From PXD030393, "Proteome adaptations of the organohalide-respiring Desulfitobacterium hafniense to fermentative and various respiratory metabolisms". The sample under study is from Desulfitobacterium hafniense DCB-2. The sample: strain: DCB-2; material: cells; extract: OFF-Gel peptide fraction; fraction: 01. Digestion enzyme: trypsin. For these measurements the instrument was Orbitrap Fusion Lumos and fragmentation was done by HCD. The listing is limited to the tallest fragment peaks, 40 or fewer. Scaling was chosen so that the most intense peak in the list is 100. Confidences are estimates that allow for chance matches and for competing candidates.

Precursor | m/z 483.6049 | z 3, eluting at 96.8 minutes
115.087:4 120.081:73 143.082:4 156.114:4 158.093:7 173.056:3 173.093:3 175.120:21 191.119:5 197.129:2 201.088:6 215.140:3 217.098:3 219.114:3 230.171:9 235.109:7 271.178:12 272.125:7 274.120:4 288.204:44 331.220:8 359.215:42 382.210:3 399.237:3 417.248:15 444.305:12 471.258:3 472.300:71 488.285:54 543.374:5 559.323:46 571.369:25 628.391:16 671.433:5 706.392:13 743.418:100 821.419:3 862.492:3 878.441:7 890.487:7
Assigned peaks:
- y1 +R, 175.120
- y2 +I, 288.204
- y3 +E, 417.248
- y4 +A, 488.285
- y5 +A, 559.323
- y6 +F, 706.392
- y7 +D, 821.419
- y8 +G, 878.441
- b1 +(+229.16)-E, 359.215
- b2 +L, 472.300
- b3 +V, 571.369
- b4 +G, 628.391
- b5 +D, 743.418
- b6 +F, 890.487
- y1-17, 158.093
- y2-17, 271.178
- y3-18, 399.237
- y4-17, 471.258
- a1, 331.220
- a2, 444.305
- a3, 543.374
- a6, 862.492
- internal AA-28, 115.087
- internal AA, 143.082
- internal GD, 173.056
- internal AE-28, 173.093
- internal FA-28, 191.119
- internal AE, 201.088
- internal FA, 219.114
- internal VGD, 272.125
- imm. F, 120.081
- whole tag, 230.171
Sequences that fit: {"(+229.16)-ELVGDFAAEIR": "near certain, 99%"}
Formula: C62[13C]4H106N15[15N]O20
Monoisotopic mass: 1447.7874 Da
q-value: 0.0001
Source protein: Large ribosomal subunit protein uL6 (rplF, B8G1Y1)
Protein positions: 139-149
Taxon: Desulfitobacterium hafniense
Neutral mass: 1447.793 Da
Order not fixed by the main ion series: none